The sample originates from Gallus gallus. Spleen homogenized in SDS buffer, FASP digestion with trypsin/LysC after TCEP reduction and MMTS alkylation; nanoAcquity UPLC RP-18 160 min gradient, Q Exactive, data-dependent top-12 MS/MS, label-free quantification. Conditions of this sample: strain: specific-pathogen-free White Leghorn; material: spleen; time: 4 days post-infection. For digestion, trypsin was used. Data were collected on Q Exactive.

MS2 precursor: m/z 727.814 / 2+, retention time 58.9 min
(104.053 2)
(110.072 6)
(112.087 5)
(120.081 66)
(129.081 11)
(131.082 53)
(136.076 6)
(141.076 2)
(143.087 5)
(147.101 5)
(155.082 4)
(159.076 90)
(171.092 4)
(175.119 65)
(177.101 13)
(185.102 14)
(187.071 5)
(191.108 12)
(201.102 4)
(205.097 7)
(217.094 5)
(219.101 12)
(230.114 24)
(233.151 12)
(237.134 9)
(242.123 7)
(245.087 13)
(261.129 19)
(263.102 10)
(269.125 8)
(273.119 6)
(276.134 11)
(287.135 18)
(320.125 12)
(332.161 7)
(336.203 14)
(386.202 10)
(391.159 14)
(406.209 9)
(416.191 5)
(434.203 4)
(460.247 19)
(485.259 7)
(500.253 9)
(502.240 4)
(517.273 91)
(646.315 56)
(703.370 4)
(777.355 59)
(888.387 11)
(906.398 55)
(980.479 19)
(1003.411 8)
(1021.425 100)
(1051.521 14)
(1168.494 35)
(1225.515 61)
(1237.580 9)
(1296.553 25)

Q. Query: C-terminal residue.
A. It is arginine (R).

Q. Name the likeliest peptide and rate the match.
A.
1) SAAGFDEMEGPTSR	0.99

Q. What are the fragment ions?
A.
1021.425,y9
517.273,y5
159.076,b2
120.081,immonium F
175.119,y1
1225.515,y11
777.355,y7
646.315,y6
906.398,y8
131.082,a2
1168.494,y10
1296.553,y12
230.114,b3
460.247,y4
287.135,b4
391.159,int AGFD
177.101,int GF-CO
320.125,int GFD
888.387,y8-H2O
263.102,int FD
406.209,a5
269.125,b4-H2O
1003.411,y9-H2O
205.097,int GF
416.191,b5-H2O
187.071,int EG
112.087,immonium R-NH3
155.082,int GP
434.203,b5
104.053,immonium M
Looks chimeric with: FAGEAGGYQDTIAR, charge 2, m/z 728.35; its peaks: b3 276.134, y6 703.370, y9 980.479, y10 1051.521, y12 1237.580